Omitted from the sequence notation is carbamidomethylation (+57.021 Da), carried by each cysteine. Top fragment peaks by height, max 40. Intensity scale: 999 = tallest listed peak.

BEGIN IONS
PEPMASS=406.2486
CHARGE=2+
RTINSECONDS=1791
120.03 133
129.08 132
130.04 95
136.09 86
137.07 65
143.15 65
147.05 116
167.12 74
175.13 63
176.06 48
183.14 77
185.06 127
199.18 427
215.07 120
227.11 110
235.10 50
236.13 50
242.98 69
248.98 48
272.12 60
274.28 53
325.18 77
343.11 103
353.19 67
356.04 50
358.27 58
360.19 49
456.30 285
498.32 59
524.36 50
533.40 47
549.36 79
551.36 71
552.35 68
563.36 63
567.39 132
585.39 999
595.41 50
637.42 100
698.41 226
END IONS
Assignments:
y1 185.06
y2 272.12
y3 343.11
y4 456.30
y5 585.39
y6 698.41
b2 227.11
b3 356.04
y1-H2O 167.12
y3-H2O 325.18
a2 199.18
Candidates:
- LLELASR[Label:13C(6)15N(4)] (0.98)
Modified residues: a heavy SILAC label on R7
Chemical formula: C29[13C]6H64N6[15N]4O11
Monoisotopic mass: 810.4839 Da
Mass error: -1.5 ppm
Matched intensity: 54%
Precursor neutral mass: 810.483 Da

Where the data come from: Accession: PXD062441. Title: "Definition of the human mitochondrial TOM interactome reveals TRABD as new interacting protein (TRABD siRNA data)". The sample was sourced from Homo sapiens. Sample conditions: strain: HEK293 Flp-In T-REx; material: whole cell lysate; medium: SILAC DMEM high glucose with 10% dialyzed FBS; time: 72 h after siRNA transfection; silac mix: TRABD siRNA versus non-targeting siRNA. Digestion was done with trypsin. Peptides were fragmented with HCD and the spectra were recorded on Orbitrap Ascend. Expect fragment mass errors of up to 0.5 m/z.